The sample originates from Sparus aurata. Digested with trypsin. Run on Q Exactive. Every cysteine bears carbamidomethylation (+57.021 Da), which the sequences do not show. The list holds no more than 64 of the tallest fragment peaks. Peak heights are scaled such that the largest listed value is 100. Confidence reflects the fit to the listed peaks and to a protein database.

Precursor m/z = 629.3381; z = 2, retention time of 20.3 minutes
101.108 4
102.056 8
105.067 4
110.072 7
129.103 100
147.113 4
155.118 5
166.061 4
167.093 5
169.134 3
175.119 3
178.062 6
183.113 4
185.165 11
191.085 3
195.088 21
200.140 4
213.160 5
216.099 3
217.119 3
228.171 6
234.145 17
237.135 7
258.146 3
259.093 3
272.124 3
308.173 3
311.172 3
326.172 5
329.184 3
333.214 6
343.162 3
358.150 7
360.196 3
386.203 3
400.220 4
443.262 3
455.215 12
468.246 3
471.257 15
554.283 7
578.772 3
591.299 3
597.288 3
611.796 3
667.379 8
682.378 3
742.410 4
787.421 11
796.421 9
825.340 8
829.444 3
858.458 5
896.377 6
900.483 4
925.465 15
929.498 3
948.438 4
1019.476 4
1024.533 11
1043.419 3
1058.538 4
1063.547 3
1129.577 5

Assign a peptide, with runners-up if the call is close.
KAEAAPVEEVKS (prob. 99%)

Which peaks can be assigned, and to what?
m/z 101.108: a1
m/z 102.056: Imm-E
m/z 183.113: b2-NH3
m/z 200.140: b2
m/z 217.119: y2-NH3
m/z 234.145: y2
m/z 272.124: internal AEA
m/z 311.172: b3-H2O
m/z 326.172: internal PVE
m/z 329.184: b3
m/z 333.214: y3
m/z 343.162: internal AEAA
m/z 400.220: b4
m/z 443.262: a5
m/z 455.215: internal PVEE
m/z 471.257: b5
m/z 554.283: internal PVEEV
m/z 591.299: y5
m/z 667.379: b7
m/z 682.378: internal PVEEVK
m/z 787.421: y7
m/z 796.421: b8
m/z 858.458: y8
m/z 925.465: b9
m/z 929.498: y9
m/z 1024.533: b10
m/z 1058.538: y10
m/z 1129.577: y11
Probably mixed in: LVM[Oxidation]AGSGCESTK/2 at m/z 628.29, with y1 147.113, b2 213.160, b3 360.196, y8 825.340, y9 896.377, y10 1043.419